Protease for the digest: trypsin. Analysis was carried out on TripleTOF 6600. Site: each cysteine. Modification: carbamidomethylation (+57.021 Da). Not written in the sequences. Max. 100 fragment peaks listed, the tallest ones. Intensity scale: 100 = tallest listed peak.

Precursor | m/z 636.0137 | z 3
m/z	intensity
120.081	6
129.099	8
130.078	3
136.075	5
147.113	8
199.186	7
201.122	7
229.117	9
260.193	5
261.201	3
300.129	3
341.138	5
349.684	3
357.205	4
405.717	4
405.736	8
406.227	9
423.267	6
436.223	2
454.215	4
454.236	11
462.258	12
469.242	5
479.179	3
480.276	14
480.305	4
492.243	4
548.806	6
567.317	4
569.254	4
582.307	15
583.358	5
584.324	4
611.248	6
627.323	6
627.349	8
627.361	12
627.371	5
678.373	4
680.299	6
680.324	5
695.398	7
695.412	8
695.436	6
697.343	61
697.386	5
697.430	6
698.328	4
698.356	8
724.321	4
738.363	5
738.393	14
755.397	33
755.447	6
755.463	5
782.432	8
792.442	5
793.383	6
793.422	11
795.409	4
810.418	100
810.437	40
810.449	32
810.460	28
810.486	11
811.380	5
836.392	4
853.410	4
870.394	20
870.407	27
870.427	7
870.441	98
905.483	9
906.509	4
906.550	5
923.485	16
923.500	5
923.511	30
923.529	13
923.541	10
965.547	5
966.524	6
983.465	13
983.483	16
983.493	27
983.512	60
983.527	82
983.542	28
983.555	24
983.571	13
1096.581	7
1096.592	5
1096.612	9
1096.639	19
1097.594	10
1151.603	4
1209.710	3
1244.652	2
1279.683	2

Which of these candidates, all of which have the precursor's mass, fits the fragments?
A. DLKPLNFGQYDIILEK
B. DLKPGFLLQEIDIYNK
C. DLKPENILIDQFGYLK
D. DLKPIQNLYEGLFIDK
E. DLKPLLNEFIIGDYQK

DLKPENILIDQFGYLK, choice C. The matched b and y ions number 2 for A, 2 for B, 18 for C, 4 for D and 5 for E.

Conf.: 0.99
Explained peaks: 870.441 [y7]; 983.527 [y8]; 697.343 [b6]; 810.437 [b7]; 755.397 [y6]; 923.511 [b8]; 480.276 [y4]; 738.393 [y6-NH3]; 462.258 [b8(2+)]; 793.422 [b7-NH3]; 406.227 [y3-NH3]; 1096.612 [y9]; 229.117 [b2]; 147.113 [y1]; 627.349 [y5]; 201.122 [a2]; 120.081 [imm. F]; 423.267 [y3]; 548.806 [y9(2+)]; 680.324 [b6-NH3]; 469.242 [int(KPEN)]; 136.075 [imm. Y]; 260.193 [y2]; 405.717 [b7(2+)]; 853.410 [y7-NH3]; 906.509 [b8-NH3]; 567.317 [b10-H2O(2+)]; 1209.710 [y10]; 1279.683 [b11]